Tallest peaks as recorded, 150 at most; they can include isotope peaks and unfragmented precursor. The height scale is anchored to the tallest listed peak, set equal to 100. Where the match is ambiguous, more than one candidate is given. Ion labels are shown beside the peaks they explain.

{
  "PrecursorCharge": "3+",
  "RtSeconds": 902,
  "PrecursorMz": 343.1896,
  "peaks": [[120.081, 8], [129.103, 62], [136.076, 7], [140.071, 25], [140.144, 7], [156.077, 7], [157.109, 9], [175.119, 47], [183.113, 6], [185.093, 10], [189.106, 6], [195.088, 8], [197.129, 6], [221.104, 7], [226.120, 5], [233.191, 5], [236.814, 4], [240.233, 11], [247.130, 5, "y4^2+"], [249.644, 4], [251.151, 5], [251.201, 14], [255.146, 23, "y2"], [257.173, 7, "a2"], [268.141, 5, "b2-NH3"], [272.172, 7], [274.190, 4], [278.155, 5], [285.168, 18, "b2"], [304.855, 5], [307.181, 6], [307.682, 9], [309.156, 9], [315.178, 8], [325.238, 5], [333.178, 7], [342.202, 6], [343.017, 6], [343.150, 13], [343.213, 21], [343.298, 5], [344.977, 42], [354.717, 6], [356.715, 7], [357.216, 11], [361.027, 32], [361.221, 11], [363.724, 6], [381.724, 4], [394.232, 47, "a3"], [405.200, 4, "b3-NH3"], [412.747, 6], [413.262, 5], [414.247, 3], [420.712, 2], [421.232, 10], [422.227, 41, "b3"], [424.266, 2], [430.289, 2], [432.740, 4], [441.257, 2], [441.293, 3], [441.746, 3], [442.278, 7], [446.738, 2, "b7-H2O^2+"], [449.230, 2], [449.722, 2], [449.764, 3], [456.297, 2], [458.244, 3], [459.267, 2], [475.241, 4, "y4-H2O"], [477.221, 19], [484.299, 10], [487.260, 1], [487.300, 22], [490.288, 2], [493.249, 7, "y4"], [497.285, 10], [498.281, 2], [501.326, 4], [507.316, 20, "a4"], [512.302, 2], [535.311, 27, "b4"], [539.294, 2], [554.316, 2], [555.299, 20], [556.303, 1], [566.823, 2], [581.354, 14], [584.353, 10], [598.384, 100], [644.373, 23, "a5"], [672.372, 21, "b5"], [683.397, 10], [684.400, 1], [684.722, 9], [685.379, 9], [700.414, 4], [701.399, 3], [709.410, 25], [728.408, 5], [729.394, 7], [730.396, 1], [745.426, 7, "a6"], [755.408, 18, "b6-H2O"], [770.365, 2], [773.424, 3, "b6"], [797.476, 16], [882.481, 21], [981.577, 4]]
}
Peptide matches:
#1 RQHLHTHV (confidence 98%)
Formula: C44H70N18O11 | Monoisotopic mass: 1026.5471 Da | Share of listed intensity explained: 24% | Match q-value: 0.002 | Order not shown by the fragments: R1-Q2, H7-V8

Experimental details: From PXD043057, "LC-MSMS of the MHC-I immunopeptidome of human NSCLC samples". The origin of the sample is Homo sapiens. Sample details: material: lung tumor tissue; clinical group: non-small cell lung carcinoma; extract: MHC class I immunoprecipitation (W6/32), eluted peptides. Take into account that no protease digestion was applied to these peptides. Spectrometer: orbitrap.